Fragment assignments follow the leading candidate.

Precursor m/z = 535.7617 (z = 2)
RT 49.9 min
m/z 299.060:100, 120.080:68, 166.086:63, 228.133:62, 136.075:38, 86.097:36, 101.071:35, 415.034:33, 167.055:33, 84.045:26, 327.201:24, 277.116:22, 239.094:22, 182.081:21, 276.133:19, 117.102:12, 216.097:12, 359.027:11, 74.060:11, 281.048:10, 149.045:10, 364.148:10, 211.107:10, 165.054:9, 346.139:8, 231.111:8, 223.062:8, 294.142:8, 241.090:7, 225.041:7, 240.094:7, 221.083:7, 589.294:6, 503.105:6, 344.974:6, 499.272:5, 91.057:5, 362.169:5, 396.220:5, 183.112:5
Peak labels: 120.080 is imm(F); 166.086 is y1; 228.133 is b2; 101.071 is imm(Q); 84.045 is imm(Q-NH3); 327.201 is b3; 277.116 is y2-NH3; 276.133 is y2-H2O; 74.060 is imm(T); 364.148 is y3-NH3; 211.107 is b2-NH3; 294.142 is y2; 589.294 is b5; 362.169 is int(VFD)
Proposed sequence: VQVFDTSQF
Estimated probability: 0.99
Modified residues: none
Chemical formula: C49H71N11O16
Intensity explained: 46%
Backbone bonds with an ion: 5 of 8
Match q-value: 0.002
Protein's organism: Homo sapiens

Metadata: The analysed material came from Homo sapiens. Sample preparation did not include digestion with a protease. These spectra were measured on Q Exactive HF.